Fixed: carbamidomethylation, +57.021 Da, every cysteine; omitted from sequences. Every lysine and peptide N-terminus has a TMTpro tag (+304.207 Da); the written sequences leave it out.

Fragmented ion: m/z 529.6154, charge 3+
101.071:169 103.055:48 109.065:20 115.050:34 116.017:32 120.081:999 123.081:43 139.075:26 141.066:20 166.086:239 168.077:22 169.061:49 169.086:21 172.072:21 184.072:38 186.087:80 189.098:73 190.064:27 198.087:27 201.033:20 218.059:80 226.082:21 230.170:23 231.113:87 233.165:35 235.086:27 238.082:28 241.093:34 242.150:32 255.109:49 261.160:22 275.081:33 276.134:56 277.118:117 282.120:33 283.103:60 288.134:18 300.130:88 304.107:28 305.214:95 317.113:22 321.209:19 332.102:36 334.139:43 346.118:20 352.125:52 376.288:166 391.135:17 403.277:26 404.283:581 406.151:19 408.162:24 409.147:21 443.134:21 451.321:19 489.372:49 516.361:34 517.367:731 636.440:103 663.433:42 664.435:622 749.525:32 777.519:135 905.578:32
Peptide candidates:
* VIFLQGGGCGQF	secure
Elemental formula: C66[13C]7H112N16[15N]2O19S
Calculated mass: 1585.8247 Da
Intensity explained: 80%
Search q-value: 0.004
Protein match: Phosphoserine aminotransferase (PSAT1, Q9Y617)
Position in protein: 72-83
Taxon: Homo sapiens
Observed mass: 1585.824 Da
Peptide ends: one end was not made by the enzyme
Order taken from the database: G6-Q11
Peak annotations: immonium F = 120.081; b(2) = 517.367; b(3) = 664.435; b(1) = 404.283; y(1) = 166.086; immonium Q = 101.071; a(1) = 376.288; b(4) = 777.519; y(2)-NH3 = 277.118; a(3) = 636.440; tag ion = 305.214; internal QGGG = 300.130; internal GC = 218.059; internal QG = 186.087; y(2)-H2O = 276.134; a(2) = 489.372; y(3)-NH3 = 334.139; internal GGGC = 332.102; internal IF-CO = 233.165; internal GG = 115.050; internal GGC = 275.081; a(4) = 749.525; internal LQ = 242.150; b(5) = 905.578; internal GC-CO = 190.064; internal IF = 261.160; internal GGG = 172.072; internal CGQ = 346.118

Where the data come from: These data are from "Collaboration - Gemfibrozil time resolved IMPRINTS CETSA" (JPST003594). The sample was prepared from Homo sapiens. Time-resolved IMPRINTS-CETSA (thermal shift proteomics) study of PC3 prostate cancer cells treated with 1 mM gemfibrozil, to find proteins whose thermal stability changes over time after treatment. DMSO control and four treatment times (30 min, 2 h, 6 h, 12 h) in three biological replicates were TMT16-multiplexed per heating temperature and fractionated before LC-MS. The sample: strain: PC3; fraction: 18. The enzyme used for digestion was trypsin. Run on Q Exactive, fragmented with HCD.